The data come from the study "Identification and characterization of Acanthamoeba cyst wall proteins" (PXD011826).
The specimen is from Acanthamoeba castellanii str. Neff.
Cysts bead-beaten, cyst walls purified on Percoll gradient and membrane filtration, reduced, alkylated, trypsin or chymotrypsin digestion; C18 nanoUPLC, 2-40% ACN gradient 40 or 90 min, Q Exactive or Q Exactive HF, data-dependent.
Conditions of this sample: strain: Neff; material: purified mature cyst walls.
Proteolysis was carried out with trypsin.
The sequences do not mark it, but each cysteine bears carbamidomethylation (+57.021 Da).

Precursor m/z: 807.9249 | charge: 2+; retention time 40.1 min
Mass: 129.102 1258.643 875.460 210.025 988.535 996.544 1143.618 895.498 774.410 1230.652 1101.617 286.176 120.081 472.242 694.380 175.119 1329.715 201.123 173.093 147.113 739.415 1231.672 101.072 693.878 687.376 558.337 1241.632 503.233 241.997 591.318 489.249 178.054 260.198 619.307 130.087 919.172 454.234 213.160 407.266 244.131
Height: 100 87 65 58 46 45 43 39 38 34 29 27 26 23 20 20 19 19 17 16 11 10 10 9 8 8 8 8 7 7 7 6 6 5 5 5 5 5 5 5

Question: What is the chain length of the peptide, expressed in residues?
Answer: 14 residues.

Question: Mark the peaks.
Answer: y1 = 147.113 | y2 = 260.198 | y3 = 407.266 | y6 = 739.415 | y8 = 895.498 | y9 = 996.544 | y10 = 1143.618 | y11 = 1258.643 | y12++ = 693.878 | b4 = 472.242 | b5 = 619.307 | y1-H2O = 129.102 | y1-NH3 = 130.087 | y11-NH3 = 1241.632 | b4-H2O = 454.234 | a2 = 201.123 | a5 = 591.318 | imm F = 120.081

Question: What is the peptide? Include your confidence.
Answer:
1) DLKDFTGVFNAFLK (probable)

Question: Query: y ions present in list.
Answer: y1, y2, y3, y6, y8, y9, y10, y11 and y12.

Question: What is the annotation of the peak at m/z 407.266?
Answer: m/z 407.266 is due to y3, that is, the last 3 residues (FLK), charge 1+.

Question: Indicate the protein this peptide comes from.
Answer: UTP--glucose-1-phosphate uridylyltransferase (ACA1_036900, L8H358), residues 67 to 80.

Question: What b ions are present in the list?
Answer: b4 and b5.